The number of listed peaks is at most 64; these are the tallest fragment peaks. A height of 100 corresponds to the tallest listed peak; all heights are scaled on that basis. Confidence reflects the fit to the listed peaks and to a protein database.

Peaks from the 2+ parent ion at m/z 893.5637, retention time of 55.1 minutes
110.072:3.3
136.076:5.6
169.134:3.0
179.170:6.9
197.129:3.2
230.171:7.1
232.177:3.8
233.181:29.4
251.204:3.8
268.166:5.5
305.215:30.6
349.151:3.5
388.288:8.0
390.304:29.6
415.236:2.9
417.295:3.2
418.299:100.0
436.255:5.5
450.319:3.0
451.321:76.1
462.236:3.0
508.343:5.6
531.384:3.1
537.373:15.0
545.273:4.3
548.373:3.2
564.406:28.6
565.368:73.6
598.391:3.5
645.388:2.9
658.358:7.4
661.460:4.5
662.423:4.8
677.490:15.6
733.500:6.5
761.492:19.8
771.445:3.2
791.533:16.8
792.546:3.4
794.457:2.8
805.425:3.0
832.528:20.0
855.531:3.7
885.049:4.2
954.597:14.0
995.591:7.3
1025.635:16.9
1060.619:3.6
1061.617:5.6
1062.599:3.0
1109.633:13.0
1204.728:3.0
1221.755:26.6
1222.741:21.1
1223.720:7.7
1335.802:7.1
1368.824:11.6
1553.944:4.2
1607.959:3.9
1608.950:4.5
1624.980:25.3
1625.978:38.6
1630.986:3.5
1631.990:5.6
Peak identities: 136.076 [immonium Y]; 169.134 [internal-PV-CO]; 197.129 [internal-PV]; 268.166 [internal-PVA]; 305.215 [whole tag]; 349.151 [internal-AYN]; 390.304 [a1]; 415.236 [internal-FPVA]; 418.299 [b1]; 451.321 [y1]; 462.236 [internal-AYNL]; 537.373 [a2]; 545.273 [internal-PVAYN]; 564.406 [y2]; 565.368 [b2]; 658.358 [internal-PVAYNL]; 662.423 [b3]; 677.490 [y3]; 733.500 [a4]; 761.492 [b4]; 791.533 [y4]; 832.528 [b5]; 885.049 [p-NH3(2+)]; 954.597 [y5]; 995.591 [b6]; 1025.635 [y6]; 1109.633 [b7]; 1221.755 [y8]; 1335.802 [b9]; 1368.824 [y9]
Possible identities: {"(+304.21)-LFPVAYNLIK(+304.21)": 0.99}
PTMs: a TMTpro tag on the N-terminus and a TMTpro tag on K10
Molecular formula: C75[13C]14H142N14[15N]4O19
Theoretical neutral mass: 1785.1050 Da
Cleavages seen: 9 of 9
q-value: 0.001
Source protein: SEC14-like protein 2 (SEC14L2, O76054)
Location: 197-206
Protein's organism: Homo sapiens
Neutral mass: 1785.113 Da
Stretches of unproven order: none

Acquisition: Derived from Homo sapiens. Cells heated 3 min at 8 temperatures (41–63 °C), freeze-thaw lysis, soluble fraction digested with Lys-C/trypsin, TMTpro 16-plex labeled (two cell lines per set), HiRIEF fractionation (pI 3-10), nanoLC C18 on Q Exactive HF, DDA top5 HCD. Proteolysis was carried out with trypsin. Instrument: Q Exactive HF; fragmentation: HCD.